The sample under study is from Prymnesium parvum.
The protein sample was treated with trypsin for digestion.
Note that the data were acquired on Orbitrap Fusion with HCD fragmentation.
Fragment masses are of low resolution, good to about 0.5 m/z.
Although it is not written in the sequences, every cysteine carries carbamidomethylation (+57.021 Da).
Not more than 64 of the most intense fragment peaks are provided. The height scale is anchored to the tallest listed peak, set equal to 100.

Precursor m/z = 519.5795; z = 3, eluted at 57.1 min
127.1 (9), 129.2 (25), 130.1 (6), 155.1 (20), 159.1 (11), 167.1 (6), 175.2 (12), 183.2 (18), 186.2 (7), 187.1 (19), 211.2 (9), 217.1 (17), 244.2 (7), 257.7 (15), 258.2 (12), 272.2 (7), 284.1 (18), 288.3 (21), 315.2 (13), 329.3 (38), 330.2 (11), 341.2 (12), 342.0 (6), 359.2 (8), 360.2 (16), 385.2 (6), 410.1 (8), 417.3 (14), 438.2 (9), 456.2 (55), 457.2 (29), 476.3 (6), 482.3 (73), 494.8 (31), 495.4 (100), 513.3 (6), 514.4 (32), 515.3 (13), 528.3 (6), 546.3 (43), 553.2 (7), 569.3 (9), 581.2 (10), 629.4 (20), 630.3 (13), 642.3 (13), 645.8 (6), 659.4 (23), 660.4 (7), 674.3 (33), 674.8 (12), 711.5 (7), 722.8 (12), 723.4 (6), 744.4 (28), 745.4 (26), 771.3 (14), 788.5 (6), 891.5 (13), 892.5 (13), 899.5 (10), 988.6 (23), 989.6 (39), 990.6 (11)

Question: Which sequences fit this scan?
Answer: LPGEGDPFDDGKGPR
Estimated confidence: high, 99%

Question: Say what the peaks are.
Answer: 482.3 (y14(3+)) | 329.3 (y3) | 674.3 (y13(2+)) | 514.4 (y5) | 494.8 (y9(2+)) | 744.4 (y7) | 988.6 (y9) | 629.4 (y6) | 183.2 (a2) | 257.7 (y5(2+)) | 515.3 (y5 13C) | 315.2 (y6(2+)) | 891.5 (y8) | 175.2 (y1) | 211.2 (b2) | 569.3 (b6) | 272.2 (y2) | 513.3 (b10-H2O(2+))

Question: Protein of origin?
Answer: Uncharacterized protein (AB1Y20_001293, A0AB34KC49), residues 38 to 52.

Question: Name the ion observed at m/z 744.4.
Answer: The ion y7 accounts for m/z 744.4: the last 7 residues (DDGKGPR), charge 1+.